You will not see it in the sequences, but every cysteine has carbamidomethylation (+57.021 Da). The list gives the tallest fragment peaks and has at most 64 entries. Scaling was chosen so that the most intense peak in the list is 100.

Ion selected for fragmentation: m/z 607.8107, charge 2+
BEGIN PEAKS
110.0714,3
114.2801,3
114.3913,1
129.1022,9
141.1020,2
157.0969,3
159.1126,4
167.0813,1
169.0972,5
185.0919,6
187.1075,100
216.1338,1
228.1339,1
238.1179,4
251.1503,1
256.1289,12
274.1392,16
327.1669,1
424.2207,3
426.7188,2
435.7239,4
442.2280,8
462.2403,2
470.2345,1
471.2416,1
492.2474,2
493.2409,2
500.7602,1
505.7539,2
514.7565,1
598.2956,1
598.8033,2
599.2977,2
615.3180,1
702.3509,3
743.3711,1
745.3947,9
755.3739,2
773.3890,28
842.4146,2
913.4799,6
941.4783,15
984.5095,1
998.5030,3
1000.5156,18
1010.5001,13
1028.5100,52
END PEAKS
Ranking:
- SVGRQSSAPASPA - almost certain, 99%
Intensity explained: 92%
Backbone bonds with an ion: 7 of 12
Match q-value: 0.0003
Measured neutral mass: 1213.607 Da
Specificity: one end was not made by the enzyme
What each peak is: 129.10 [internal VG-CO] | 157.10 [internal VG] | 159.11 [a2] | 167.08 [internal SP-H2O] | 169.10 [b2-H2O] | 185.09 [internal SP] | 187.11 [b2] | 216.13 [a3] | 256.13 [y3-H2O] | 274.14 [y3] | 327.17 [y4-H2O] | 424.22 [y5-H2O] | 426.72 [b9-H2O^2] | 435.72 [b9^2] | 442.23 [y5] | 462.24 [b10-H2O^2] | 471.24 [b10^2] | 505.75 [b11-H2O^2] | 514.76 [b11^2] | 598.30 [b6-NH3] | 598.80 [precursor-H2O^2] | 599.30 [precursor-NH3^2] | 615.32 [b6] | 702.35 [b7] | 745.39 [a8] | 755.37 [b8-H2O] | 773.39 [b8] | 913.48 [a10] | 941.48 [b10] | 1000.52 [a11] | 1010.50 [b11-H2O] | 1028.51 [b11]

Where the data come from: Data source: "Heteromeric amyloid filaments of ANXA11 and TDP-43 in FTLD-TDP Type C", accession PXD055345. Organism of origin: Homo sapiens. Sample details: material: prefrontal cortex, sarkosyl-insoluble filament extract; clinical group: FTLD-TDP type C; extract: sarkosyl-insoluble, chymotrypsin digest; fraction: 1. Proteins were digested with chymotrypsin. Run on Q Exactive Plus, fragmented with HCD.